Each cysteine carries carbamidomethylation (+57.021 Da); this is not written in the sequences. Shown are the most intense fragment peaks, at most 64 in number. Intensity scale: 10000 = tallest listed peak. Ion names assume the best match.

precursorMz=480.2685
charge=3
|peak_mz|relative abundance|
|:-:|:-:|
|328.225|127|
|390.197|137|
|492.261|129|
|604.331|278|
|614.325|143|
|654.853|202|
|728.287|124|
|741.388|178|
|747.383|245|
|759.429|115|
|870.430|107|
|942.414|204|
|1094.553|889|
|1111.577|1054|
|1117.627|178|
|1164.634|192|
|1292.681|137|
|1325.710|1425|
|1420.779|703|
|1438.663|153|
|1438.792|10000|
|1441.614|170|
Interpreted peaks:
- y3, 390.20
- y5, 604.33
- y6, 741.39
- y7, 870.43
- y8^2+, 492.26
- y9, 1111.58
- y10, 1325.71
- b2, 328.23
- b10, 1292.68
- y9-NH3, 1094.55
- precursor, 1438.79
Candidates:
1. LK(+86.04)QIEHTLNEK [good, 90%]
Modifications: hydroxyisobutyrylation on K2 | Theoretical neutral mass: 1437.7827 Da | Mass error: +0.6 ppm | Backbone bonds with an ion: 8 of 10 | Measured neutral mass: 1437.784 Da | Residues whose order the peaks leave open: T7-L8, N9-E10

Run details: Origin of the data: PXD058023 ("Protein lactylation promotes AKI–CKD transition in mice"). Organism(s): Mus musculus. Sample details: material: kidney. Proteins were digested with trypsin. Recorded on timsTOF Pro. Charge deconvolution was applied to those fragments whose charge was readable.